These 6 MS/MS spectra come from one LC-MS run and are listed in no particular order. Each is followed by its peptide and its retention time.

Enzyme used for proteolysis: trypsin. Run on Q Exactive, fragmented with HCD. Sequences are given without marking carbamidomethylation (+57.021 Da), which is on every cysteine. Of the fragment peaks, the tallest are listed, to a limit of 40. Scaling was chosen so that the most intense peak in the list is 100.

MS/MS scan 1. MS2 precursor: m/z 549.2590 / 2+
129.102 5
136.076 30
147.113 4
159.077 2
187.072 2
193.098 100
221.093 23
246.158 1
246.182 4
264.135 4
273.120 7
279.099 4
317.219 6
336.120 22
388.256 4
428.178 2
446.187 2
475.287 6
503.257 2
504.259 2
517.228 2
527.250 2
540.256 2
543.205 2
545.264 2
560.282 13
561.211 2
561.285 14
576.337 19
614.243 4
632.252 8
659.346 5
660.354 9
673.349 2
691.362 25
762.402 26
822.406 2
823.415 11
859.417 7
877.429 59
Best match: GYDADTSAAVK
Probability: 99%
Alternatives: none
Peak assignments: y1-H2O = 129.102 | immonium Y = 136.076 | y1 = 147.113 | internal SA = 159.077 | internal DA = 187.072 | a2 = 193.098 | b2 = 221.093 | y2 = 246.182 | internal YD = 279.099 | y3 = 317.219 | b3 = 336.120 | y4 = 388.256 | y5 = 475.287 | parent-H2O++ = 540.256 | y6 = 576.337 | y7-H2O = 673.349 | y7 = 691.362 | y8 = 762.402 | y9-H2O = 859.417 | y9 = 877.429
tR = 26.2 min

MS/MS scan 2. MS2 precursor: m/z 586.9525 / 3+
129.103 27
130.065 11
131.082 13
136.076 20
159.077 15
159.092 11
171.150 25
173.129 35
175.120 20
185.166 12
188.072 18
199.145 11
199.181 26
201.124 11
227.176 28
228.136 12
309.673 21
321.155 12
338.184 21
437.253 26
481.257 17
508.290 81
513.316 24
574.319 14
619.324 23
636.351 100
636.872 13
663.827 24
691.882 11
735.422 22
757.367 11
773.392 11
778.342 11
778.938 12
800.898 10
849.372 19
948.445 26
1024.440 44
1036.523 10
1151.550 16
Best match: GTGTYKDWDVQAVYR
Probability: 99%
Alternatives: none
Peak assignments: a2 = 131.082 | immonium Y = 136.076 | b2 = 159.077 | immonium W = 159.092 | y1 = 175.120 | internal VQ = 228.136 | y2-NH3 = 321.155 | y2 = 338.184 | y3 = 437.253 | y4 = 508.290 | y5-NH3 = 619.324 | y5 = 636.351 | y6 = 735.422 | y13++ = 800.898 | b9 = 1024.440 | y8 = 1036.523 | y9 = 1151.550
tR = 53.1 min

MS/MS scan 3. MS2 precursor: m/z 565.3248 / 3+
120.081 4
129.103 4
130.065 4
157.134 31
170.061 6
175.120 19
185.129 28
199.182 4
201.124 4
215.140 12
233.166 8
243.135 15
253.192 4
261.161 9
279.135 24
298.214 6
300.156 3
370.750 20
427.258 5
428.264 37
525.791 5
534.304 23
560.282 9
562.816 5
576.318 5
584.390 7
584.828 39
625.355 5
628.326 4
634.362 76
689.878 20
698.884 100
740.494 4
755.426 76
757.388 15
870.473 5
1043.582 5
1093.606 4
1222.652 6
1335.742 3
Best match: ALIEVTPDDRPALKR
Probability: 99%
Alternatives: none
Peak assignments: a2 = 157.134 | y1 = 175.120 | b2 = 185.129 | internal VT = 201.124 | internal IE-CO = 215.140 | internal IE = 243.135 | b3 = 298.214 | y6++ = 370.750 | b4 = 427.258 | y7++ = 428.264 | y9-NH3++ = 525.791 | y9++ = 534.304 | y10-NH3++ = 576.318 | y5 = 584.390 | y10++ = 584.828 | y11-H2O++ = 625.355 | y11++ = 634.362 | y12-H2O++ = 689.878 | y12++ = 698.884 | y6 = 740.494 | y13++ = 755.426
tR = 45.3 min

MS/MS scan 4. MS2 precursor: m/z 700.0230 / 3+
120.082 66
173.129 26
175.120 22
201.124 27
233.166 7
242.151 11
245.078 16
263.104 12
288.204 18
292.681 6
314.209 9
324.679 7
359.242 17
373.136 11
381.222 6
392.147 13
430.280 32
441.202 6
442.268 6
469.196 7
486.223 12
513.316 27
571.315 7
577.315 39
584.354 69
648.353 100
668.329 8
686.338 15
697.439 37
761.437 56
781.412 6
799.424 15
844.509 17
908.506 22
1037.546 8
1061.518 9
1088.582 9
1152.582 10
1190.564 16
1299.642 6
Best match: SLIQEDIFDEFLAM(ox)AAIR
Probability: 99%
Alternatives: none
Peak assignments: immonium F = 120.082 | a2 = 173.129 | y1 = 175.120 | b2 = 201.124 | internal IQ = 242.151 | internal ED = 245.078 | internal FD = 263.104 | y2 = 288.204 | y6-CH4SO++ = 292.681 | b3 = 314.209 | y6++ = 324.679 | y3 = 359.242 | internal QED = 373.136 | y7++ = 381.222 | internal FDE = 392.147 | y4 = 430.280 | b4 = 442.268 | internal IQED = 486.223 | y5-CH4SO = 513.316 | b5 = 571.315 | y5 = 577.315 | y6-CH4SO = 584.354 | y6 = 648.353 | b6-H2O = 668.329 | b6 = 686.338 | y7-CH4SO = 697.439 | y7 = 761.437 | b7-H2O = 781.412 | b7 = 799.424 | y8-CH4SO = 844.509 | y8 = 908.506 | y9 = 1037.546 | b9 = 1061.518 | y10-CH4SO = 1088.582 | y10 = 1152.582 | b10 = 1190.564 | y11 = 1299.642
tR = 81.5 min

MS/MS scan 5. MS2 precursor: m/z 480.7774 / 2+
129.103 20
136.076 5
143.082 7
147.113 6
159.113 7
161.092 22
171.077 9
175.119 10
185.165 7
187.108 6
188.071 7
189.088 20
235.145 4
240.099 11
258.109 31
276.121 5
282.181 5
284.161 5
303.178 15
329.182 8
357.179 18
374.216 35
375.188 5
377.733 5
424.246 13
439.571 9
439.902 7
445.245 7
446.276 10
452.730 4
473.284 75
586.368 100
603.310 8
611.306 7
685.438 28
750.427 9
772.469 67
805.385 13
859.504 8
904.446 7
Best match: TSSVIVAGAR
Probability: 99%
Alternatives: none
Peak assignments: internal SV-CO = 159.113 | a2 = 161.092 | b2-H2O = 171.077 | y1 = 175.119 | internal SV = 187.108 | b2 = 189.088 | b3-H2O = 258.109 | b3 = 276.121 | y3 = 303.178 | b4-H2O = 357.179 | y4 = 374.216 | b4 = 375.188 | y8-H2O++ = 377.733 | y5 = 473.284 | y6 = 586.368 | y7 = 685.438 | y8 = 772.469 | y9 = 859.504
tR = 30.3 min

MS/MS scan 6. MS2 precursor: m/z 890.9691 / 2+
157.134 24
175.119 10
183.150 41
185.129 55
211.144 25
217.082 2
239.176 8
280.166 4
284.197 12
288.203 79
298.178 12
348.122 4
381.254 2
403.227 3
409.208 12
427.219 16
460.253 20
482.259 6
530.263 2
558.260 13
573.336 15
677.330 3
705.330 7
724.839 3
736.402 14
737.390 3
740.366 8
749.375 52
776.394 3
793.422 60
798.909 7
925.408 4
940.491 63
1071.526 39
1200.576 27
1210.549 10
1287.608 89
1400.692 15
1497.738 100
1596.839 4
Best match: ALVPLSEMFGYIGDLR
Probability: 99%
Alternatives: none
Peak assignments: a2 = 157.134 | y1 = 175.119 | internal PL-CO = 183.150 | b2 = 185.129 | internal PL = 211.144 | internal SE = 217.082 | internal PLS-H2O = 280.166 | b3 = 284.197 | y2 = 288.203 | internal PLS = 298.178 | internal SEM = 348.122 | b4 = 381.254 | y3 = 403.227 | internal PLSE = 427.219 | y4 = 460.253 | internal PLSEM = 558.260 | y5 = 573.336 | internal PLSEMF = 705.330 | y6 = 736.402 | y13-H2O++ = 740.366 | y13++ = 749.375 | y7-NH3 = 776.394 | y7 = 793.422 | y14++ = 798.909 | y8 = 940.491 | y9 = 1071.526 | y10 = 1200.576 | y11 = 1287.608 | y12 = 1400.692 | y13 = 1497.738
tR = 81.7 min